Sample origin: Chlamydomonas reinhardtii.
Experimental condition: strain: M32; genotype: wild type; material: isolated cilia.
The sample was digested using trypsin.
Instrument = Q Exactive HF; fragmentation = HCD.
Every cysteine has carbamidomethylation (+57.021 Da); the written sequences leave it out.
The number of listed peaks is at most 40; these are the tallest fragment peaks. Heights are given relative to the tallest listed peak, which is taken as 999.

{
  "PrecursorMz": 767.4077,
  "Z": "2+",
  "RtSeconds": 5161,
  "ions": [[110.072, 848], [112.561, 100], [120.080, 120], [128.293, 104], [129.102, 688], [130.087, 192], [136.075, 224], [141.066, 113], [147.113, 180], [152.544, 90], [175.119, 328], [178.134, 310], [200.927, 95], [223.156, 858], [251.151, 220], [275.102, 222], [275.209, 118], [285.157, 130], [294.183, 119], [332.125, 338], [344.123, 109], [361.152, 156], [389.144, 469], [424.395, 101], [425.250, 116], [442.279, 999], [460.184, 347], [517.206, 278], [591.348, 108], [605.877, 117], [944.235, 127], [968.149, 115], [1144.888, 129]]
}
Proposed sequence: [Gln->pyro-Glu]-QYGGAGVQTVSDLKK (very high)
Modified residues: cyclisation to pyroglutamate on the N-terminus | Precursor mass error: +11.3 ppm | Share of listed intensity explained: 39% | Cleavages seen: 7 of 14 | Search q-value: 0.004 | Species: Chlamydomonas reinhardtii | Neutral mass: 1532.801 Da | Order not shown by the fragments: Q1-Y2, V7-L13
Peak annotations: y1-H2O at 129.102, y1-NH3 at 130.087, immonium Y at 136.075, y1 at 147.113, b2 at 275.102, y2 at 275.209, GVQ internal at 285.157, b3 at 332.125, a4 at 361.152, b4 at 389.144, b5 at 460.184, b6 at 517.206